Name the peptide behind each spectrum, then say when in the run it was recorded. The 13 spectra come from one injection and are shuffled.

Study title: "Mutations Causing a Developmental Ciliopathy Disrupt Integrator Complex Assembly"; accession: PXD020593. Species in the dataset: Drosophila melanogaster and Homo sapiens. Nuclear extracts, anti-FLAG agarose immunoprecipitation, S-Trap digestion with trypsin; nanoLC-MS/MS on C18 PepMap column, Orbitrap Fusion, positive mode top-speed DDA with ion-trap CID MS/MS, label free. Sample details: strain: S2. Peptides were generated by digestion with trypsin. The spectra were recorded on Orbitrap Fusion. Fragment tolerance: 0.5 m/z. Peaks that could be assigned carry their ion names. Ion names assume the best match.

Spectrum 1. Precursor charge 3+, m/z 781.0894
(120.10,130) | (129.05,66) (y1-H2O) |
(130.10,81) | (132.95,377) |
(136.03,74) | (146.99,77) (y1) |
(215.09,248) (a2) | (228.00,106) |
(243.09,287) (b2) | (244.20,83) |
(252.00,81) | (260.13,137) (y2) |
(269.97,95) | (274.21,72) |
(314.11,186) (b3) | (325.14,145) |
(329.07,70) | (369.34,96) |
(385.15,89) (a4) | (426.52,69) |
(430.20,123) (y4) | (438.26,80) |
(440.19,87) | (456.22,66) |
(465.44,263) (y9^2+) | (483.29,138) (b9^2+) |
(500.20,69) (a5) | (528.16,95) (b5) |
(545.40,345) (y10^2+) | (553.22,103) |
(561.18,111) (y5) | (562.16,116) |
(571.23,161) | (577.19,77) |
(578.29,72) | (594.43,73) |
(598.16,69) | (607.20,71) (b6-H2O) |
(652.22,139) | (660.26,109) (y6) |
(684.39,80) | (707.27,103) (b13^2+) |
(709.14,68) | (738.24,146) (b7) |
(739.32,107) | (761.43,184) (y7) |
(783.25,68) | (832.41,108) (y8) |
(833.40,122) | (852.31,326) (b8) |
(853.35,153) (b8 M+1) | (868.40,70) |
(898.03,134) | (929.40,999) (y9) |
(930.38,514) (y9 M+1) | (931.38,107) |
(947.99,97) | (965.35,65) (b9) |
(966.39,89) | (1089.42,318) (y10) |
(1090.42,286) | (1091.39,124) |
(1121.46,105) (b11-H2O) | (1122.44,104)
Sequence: LEAVDPLNLSSIC[Carbamidomethyl]PATVMAVLK - 0.99
Recorded at 39.4 min

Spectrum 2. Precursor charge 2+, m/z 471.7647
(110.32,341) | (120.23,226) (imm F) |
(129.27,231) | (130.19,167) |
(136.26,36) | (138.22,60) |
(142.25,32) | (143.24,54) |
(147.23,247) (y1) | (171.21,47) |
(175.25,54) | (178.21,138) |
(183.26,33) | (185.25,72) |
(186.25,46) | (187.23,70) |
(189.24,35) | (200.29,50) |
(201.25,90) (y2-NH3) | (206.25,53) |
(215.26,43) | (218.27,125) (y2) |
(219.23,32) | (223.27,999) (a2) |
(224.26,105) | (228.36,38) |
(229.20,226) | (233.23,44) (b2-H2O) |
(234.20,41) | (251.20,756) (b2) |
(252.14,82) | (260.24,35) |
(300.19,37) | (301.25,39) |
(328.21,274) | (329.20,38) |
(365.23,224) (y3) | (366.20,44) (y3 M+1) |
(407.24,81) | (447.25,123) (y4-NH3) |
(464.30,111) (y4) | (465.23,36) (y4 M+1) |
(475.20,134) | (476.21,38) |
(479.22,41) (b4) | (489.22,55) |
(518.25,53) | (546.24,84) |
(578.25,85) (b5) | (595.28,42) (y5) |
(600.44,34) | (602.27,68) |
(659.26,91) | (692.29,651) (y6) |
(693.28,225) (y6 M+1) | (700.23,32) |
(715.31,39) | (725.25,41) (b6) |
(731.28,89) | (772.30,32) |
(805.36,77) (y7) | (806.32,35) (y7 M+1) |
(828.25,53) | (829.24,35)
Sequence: HLPMVFAK - 0.99
Recorded at 17.5 min

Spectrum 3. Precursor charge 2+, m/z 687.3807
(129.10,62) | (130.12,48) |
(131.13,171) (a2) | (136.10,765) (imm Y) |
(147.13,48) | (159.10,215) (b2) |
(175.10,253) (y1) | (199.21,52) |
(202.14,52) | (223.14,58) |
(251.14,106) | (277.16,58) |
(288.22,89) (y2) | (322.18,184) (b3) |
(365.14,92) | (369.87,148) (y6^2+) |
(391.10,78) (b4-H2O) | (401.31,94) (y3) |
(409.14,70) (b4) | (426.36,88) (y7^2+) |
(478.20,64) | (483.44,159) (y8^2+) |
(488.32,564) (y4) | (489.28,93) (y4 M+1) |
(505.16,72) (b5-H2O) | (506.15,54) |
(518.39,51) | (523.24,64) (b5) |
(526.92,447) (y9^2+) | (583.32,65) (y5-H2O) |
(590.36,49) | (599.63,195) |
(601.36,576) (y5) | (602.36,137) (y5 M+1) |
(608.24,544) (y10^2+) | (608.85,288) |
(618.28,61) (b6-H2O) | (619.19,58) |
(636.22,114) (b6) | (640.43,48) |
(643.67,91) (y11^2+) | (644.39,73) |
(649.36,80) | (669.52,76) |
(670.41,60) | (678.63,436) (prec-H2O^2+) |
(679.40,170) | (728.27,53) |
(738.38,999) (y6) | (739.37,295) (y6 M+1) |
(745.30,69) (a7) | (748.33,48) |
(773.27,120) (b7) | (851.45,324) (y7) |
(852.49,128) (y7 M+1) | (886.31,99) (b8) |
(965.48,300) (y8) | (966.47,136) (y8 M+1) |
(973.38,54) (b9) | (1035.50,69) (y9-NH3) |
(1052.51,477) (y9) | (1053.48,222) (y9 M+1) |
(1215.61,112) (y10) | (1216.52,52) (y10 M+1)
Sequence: SAYSNLHLSLLR - 0.99
Recorded at 22.2 min

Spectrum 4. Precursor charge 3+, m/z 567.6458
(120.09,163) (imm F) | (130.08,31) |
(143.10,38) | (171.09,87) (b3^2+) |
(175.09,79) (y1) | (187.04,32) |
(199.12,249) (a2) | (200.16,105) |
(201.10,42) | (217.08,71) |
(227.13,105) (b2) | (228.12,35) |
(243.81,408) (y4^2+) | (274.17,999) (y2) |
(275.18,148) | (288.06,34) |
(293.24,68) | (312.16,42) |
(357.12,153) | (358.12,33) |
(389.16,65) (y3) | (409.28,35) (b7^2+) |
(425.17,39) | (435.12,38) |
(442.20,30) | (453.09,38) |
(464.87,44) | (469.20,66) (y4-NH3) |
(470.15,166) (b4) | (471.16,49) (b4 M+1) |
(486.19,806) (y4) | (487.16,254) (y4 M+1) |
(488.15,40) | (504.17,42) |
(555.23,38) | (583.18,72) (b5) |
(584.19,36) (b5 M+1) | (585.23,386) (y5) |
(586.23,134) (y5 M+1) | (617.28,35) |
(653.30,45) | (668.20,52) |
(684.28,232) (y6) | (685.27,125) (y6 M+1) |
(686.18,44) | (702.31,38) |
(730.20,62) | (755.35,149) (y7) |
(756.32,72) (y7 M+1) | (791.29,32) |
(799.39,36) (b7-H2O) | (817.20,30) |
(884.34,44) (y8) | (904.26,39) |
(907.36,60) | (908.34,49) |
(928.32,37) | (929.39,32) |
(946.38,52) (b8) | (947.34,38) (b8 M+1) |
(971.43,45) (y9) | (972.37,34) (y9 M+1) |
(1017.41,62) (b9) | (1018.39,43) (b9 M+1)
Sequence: LINEIFSEAVVPDVR - 0.99
Recorded at 31.4 min

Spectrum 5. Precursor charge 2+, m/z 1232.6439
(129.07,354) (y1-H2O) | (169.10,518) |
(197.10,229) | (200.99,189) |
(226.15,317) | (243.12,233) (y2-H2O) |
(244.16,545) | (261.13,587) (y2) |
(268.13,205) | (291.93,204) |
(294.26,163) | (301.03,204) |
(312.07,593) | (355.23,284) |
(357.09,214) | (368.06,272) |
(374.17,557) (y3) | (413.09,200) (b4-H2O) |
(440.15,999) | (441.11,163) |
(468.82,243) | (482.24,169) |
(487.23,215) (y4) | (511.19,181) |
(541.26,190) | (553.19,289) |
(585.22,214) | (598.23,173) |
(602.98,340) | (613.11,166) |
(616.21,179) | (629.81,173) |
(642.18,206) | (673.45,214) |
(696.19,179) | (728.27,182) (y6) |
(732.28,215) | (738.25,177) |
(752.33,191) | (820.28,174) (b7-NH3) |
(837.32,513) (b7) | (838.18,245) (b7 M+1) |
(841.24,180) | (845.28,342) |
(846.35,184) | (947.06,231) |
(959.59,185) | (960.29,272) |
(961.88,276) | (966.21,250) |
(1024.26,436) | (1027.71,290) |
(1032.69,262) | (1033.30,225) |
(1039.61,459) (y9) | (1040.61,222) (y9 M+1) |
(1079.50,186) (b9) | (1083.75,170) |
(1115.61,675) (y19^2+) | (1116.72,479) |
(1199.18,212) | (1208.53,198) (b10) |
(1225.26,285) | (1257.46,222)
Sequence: SFPVDKYEIEGC[Carbamidomethyl]PLTLQILNK - 0.99
Recorded at 30.3 min

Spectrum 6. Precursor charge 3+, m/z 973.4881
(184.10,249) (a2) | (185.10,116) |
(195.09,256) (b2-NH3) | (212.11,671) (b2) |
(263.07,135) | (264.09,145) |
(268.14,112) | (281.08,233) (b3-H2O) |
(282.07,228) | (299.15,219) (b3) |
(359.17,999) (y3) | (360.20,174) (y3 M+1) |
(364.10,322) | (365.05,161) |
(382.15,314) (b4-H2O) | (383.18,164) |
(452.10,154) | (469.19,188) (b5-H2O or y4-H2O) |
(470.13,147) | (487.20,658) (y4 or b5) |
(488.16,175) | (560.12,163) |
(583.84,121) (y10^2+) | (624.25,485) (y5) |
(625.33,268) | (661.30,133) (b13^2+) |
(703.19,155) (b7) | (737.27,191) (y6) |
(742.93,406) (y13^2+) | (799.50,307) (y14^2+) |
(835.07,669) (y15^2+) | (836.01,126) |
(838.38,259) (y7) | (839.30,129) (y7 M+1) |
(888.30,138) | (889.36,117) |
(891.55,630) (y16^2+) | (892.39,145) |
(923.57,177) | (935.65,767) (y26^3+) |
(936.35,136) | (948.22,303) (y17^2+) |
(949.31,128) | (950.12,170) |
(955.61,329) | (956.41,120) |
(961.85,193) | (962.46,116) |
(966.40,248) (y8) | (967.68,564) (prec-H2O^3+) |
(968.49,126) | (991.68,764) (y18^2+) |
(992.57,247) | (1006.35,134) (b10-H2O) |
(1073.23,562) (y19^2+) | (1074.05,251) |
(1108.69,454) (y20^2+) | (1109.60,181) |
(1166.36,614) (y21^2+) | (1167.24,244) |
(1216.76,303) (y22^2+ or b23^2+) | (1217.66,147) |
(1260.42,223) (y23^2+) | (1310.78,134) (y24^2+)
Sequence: NPSTSTDAYSLIALGNFSLQTLHQPSR - 0.90
Recorded at 32.5 min

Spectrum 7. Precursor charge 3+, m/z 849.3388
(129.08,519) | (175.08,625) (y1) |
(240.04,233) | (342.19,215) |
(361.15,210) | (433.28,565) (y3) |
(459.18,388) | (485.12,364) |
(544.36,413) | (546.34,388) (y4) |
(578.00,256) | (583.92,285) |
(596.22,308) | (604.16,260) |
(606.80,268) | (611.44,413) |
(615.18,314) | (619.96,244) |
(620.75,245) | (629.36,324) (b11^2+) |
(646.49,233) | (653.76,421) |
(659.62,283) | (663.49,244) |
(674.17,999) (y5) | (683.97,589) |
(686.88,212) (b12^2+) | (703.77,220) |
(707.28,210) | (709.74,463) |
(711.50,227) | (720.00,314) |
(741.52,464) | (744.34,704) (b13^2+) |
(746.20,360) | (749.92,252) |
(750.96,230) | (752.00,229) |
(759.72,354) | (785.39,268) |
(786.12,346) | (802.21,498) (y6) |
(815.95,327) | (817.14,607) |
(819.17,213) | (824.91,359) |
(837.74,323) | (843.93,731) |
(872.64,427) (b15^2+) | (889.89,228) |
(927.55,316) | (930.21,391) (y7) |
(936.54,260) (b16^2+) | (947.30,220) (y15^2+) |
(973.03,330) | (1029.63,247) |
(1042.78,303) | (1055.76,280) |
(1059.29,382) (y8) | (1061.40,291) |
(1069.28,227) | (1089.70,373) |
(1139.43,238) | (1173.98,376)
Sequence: HKTGDDDDEEDDDEQQQLEER - 0.98
Recorded at 11.3 min

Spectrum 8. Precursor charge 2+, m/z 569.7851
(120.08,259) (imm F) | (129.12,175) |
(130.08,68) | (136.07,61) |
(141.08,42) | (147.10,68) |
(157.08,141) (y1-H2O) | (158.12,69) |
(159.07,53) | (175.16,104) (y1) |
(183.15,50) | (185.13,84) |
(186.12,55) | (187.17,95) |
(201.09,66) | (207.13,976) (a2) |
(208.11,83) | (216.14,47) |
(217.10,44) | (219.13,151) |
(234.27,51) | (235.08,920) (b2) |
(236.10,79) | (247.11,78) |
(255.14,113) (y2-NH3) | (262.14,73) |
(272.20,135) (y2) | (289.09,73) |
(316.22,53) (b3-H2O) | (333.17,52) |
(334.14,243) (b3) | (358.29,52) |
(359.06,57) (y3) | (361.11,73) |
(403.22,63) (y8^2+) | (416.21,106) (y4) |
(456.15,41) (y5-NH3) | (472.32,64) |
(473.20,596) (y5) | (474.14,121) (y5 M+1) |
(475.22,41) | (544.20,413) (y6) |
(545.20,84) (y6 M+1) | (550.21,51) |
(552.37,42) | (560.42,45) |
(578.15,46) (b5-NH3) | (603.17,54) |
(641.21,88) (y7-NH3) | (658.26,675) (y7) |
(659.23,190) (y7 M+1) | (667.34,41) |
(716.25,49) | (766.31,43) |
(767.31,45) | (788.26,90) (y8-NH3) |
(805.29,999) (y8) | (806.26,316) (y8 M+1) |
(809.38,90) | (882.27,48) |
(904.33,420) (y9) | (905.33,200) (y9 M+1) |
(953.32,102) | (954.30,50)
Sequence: SFVFNAGGSPR - 0.99
Recorded at 18.9 min

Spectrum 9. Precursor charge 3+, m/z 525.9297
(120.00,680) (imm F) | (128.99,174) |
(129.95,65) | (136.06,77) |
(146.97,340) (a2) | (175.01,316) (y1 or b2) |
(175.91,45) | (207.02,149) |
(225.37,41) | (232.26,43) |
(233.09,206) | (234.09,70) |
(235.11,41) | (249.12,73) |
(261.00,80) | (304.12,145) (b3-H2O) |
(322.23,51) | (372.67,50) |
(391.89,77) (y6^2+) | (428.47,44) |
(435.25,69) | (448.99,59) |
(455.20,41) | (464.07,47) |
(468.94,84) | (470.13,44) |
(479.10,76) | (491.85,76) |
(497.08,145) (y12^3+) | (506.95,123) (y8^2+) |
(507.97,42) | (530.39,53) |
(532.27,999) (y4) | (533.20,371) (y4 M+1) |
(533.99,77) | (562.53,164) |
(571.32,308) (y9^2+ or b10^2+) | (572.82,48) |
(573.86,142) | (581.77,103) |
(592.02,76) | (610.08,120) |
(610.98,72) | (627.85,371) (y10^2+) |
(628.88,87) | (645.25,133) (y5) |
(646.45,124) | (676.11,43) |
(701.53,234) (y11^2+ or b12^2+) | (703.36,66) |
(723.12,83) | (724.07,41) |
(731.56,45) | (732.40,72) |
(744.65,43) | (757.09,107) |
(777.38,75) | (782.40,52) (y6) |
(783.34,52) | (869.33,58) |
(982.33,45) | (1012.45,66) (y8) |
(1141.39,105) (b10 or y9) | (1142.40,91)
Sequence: SSFIEDDHIPFLR - 0.99
Recorded at 58.3 min

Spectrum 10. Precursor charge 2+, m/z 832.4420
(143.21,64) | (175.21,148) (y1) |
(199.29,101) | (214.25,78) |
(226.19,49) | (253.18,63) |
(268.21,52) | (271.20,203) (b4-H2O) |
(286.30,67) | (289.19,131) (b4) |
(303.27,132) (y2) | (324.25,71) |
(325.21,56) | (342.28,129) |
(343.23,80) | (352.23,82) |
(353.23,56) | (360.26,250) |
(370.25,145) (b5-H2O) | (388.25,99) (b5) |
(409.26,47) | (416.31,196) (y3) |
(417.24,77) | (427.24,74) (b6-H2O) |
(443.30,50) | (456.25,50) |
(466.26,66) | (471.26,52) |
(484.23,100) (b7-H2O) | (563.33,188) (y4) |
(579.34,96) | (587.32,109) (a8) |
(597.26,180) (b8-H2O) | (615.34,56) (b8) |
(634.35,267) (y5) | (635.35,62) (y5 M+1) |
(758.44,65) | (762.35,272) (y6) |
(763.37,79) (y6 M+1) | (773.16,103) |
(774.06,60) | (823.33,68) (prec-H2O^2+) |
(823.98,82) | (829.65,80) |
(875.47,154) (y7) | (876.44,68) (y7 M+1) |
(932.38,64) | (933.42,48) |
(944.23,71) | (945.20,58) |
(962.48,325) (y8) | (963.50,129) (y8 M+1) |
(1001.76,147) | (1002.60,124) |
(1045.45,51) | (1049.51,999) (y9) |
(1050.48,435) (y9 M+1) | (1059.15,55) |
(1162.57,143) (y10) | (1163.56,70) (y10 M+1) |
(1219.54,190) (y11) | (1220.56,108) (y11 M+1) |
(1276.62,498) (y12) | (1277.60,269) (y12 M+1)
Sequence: GSSGVGGISSLQAFLQR - 0.99
Recorded at 29.6 min

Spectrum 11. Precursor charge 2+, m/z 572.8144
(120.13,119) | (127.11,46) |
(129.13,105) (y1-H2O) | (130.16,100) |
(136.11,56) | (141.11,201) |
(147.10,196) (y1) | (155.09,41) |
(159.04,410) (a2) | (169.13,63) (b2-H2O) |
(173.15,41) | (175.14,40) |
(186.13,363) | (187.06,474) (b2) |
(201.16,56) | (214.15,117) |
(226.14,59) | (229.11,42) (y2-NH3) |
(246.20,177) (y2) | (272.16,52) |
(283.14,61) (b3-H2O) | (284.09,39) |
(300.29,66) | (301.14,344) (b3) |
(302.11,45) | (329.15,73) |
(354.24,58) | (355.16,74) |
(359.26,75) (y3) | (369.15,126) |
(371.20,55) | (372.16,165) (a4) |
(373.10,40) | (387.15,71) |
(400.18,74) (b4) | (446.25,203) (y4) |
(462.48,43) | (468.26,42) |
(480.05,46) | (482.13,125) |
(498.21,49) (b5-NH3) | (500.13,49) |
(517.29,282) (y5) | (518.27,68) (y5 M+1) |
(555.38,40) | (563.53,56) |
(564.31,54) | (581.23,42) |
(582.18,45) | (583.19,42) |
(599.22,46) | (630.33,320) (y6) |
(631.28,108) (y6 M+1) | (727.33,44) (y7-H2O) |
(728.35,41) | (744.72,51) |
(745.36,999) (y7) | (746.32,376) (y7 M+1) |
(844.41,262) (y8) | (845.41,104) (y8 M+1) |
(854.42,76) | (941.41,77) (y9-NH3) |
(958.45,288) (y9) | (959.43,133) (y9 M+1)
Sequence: GENVDLASIVK - 0.99
Recorded at 22.8 min

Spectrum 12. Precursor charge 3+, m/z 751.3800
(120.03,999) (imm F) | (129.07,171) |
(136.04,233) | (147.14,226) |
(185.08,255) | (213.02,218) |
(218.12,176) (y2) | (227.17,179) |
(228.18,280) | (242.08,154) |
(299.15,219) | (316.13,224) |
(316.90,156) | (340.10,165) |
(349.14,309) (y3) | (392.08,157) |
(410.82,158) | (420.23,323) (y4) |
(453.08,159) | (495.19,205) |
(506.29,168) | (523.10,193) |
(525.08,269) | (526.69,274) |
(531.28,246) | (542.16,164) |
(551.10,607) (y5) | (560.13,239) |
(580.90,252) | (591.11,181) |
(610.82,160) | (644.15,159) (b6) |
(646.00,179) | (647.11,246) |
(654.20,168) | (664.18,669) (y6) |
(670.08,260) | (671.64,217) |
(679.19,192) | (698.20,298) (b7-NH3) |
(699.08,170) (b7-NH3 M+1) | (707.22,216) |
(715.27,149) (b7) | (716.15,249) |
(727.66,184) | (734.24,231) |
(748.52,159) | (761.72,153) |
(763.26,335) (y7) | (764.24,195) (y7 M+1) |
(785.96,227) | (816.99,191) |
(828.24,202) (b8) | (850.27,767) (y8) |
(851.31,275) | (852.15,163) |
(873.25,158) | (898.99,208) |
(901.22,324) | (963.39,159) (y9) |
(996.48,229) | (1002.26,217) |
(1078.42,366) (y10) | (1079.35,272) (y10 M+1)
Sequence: ATDENIALAFQDLSVLMAMAK - 0.99
Recorded at 43.4 min

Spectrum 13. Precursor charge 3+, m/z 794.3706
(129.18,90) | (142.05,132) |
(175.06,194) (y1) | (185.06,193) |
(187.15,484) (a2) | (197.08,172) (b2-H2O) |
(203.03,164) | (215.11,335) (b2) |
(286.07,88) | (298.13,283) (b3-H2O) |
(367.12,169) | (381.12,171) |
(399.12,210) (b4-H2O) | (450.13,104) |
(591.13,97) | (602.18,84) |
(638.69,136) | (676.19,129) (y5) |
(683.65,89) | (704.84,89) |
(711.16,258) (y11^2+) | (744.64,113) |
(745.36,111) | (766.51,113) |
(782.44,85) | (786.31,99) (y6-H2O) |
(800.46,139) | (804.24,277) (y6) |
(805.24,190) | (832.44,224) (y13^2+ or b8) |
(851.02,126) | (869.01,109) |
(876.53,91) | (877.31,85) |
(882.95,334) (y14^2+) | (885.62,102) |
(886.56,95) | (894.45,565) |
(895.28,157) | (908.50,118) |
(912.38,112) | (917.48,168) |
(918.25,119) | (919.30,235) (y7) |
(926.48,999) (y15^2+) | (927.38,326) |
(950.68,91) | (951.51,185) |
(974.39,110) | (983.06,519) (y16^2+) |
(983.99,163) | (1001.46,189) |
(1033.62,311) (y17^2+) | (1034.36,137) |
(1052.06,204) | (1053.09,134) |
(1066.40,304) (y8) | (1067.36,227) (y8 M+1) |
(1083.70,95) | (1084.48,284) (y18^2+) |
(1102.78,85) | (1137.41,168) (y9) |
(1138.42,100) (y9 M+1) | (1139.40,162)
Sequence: LTTTLSTNQM[Oxidation]HAFDQNNC[Carbamidomethyl]LR - 0.99
Recorded at 18.3 min